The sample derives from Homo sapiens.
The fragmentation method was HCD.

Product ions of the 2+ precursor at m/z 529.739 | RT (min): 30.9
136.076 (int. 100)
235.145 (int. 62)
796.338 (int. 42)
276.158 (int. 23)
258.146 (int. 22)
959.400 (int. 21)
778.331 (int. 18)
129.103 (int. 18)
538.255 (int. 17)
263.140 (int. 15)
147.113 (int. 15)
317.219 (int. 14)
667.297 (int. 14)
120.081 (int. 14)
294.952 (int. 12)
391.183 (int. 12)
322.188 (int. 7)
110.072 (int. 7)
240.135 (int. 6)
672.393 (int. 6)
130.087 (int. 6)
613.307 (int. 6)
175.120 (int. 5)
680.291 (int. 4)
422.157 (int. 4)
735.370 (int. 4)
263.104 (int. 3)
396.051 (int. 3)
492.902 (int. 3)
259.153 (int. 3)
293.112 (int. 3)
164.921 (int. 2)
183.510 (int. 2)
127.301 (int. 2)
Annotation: 136.076: imm. Y; 235.145: a2; 796.338: y6; 276.158: y2; 258.146: y2-H2O; 959.400: y7; 778.331: y6-H2O; 129.103: y1-H2O; 538.255: y4; 263.140: b2; 147.113: y1; 667.297: y5; 120.081: imm. F; 391.183: y3; 130.087: y1-NH3; 422.157: int YEE; 263.104: int FD; 293.112: int YE
Peptide candidates: {"VYEEFDEK": "confident"}
Modified residues: none | Formula: C48H67N9O18 | Residues whose order the peaks leave open: none